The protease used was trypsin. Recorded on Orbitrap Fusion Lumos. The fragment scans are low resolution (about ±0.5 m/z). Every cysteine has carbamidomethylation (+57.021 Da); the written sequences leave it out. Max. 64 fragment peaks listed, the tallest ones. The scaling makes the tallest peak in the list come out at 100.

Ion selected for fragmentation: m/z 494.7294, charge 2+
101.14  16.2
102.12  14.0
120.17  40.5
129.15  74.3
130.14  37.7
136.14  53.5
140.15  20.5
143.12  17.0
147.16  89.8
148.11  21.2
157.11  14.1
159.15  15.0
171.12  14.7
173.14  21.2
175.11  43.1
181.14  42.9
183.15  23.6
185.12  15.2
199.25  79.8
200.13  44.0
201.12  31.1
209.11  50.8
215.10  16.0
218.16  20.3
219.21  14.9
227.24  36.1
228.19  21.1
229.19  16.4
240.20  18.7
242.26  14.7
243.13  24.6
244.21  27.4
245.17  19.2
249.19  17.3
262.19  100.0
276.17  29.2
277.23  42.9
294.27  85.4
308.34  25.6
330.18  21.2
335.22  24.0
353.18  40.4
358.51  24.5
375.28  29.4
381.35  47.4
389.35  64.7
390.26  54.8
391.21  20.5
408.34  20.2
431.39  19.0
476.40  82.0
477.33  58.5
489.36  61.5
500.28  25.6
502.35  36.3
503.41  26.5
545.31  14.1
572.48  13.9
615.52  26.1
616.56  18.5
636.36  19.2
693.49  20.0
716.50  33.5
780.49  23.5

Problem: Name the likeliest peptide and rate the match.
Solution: (-17.03)-QPSGM(+15.99)NISR
Probability correct: 0.99

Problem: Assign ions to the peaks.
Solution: 262.19 is y2; 489.36 is y4; 209.11 is b2; 175.11 is y1; 181.14 is a2; 353.18 is b4; 375.28 is y3; 244.21 is y2-H2O; 500.28 is b5; 335.22 is b4-H2O; 780.49 is y7; 693.49 is y6; 636.36 is y5; 157.11 is y1-H2O

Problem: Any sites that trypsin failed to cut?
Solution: Missed sites: 0.

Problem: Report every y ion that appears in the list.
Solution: y1, y2, y3, y4, y5, y6 and y7.

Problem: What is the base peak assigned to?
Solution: Peak at m/z 262.19, assigned y2: the last 2 residues (SR), charge 1+.

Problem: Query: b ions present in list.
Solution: b2, b4 and b5.